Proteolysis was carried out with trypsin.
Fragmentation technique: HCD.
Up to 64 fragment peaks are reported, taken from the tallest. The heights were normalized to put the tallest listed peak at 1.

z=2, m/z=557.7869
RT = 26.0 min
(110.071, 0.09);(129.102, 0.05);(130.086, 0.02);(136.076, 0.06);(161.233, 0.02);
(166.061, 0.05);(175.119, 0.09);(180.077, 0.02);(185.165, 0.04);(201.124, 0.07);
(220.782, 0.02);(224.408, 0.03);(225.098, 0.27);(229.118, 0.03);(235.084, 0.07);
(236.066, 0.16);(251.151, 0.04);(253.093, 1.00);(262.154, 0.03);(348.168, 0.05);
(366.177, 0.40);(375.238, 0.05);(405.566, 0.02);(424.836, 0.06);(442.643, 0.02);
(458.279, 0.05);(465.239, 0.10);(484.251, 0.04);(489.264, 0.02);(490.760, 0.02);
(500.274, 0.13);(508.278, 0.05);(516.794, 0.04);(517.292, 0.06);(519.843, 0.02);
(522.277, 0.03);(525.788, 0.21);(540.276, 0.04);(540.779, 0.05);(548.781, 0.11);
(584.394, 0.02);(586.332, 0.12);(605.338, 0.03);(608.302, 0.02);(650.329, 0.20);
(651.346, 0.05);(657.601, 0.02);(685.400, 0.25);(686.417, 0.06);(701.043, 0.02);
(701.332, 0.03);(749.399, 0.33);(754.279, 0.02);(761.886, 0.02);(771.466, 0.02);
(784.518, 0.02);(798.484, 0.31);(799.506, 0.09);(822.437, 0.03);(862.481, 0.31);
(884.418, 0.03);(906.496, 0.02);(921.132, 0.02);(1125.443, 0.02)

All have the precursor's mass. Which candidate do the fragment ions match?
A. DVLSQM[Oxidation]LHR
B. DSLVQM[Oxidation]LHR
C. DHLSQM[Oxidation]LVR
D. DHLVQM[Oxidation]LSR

Choice D (DHLVQM[Oxidation]LSR). Looking at matched b and y ions, we get 2 for A, 2 for B, 6 for C and 9 for D.

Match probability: 99%
Fragment matches:
110.07  imm H
175.12  y1
201.12  int. LS
225.10  a2
235.08  b2-H2O
251.15  int. HL
253.09  b2
262.15  y2
348.17  b3-H2O
366.18  b3
375.24  y3
500.27  y8 2+
525.79  prec-CH4SO 2+
548.78  prec-H2O 2+
586.33  y5-CH4SO
650.33  y5
685.40  y6-CH4SO
749.40  y6
798.48  y7-CH4SO
862.48  y7